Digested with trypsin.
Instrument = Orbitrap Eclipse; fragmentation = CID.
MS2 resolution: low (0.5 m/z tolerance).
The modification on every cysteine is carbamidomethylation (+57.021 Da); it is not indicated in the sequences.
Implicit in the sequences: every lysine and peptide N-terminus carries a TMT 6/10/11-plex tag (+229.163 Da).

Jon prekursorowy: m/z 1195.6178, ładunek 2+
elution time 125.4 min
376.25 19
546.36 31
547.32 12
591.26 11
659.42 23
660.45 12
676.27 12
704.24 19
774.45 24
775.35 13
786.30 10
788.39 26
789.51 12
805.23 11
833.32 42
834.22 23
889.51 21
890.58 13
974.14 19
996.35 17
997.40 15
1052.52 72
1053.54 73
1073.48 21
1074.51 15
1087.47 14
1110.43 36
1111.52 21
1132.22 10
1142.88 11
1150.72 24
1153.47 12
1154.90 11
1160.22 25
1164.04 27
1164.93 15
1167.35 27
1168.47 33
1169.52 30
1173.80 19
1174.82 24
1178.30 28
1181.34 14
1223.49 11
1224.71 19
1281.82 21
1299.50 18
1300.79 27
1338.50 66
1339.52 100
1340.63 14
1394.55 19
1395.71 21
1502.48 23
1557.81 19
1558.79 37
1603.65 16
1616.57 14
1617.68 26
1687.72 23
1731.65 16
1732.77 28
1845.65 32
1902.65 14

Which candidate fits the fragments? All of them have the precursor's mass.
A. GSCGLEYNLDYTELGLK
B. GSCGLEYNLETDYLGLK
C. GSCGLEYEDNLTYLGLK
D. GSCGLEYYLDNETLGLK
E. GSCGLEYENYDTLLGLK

GSCGLEYNLDYTELGLK, option A. Matches among the b and y ions: 17 for A, 14 for B, 12 for C, 12 for D and 11 for E.

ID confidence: 0.99
Matched peaks: y1+ +K (376.25), y3+ +GL (546.36), y4+ +L (659.42), y5+ +E (788.39), y6+ +T (889.51), y7+ +Y (1052.52), y10+ +NLD (1394.55), y11+ +Y (1557.81), b4+ (591.26), b5+ +L (704.24), b6+ +E (833.32), b7+ +Y (996.35), b8+ +N (1110.43), b9+ +L (1223.49), b10+ +D (1338.50), b13+ +YTE (1731.65), a5+ (676.27), a6+ (805.23), y3+ iso1 (547.32), y4+ iso1 (660.45), y5+ iso1 (789.51), b6+ iso1 (834.22), y6+ iso1 (890.58), b8+ iso1 (1111.52)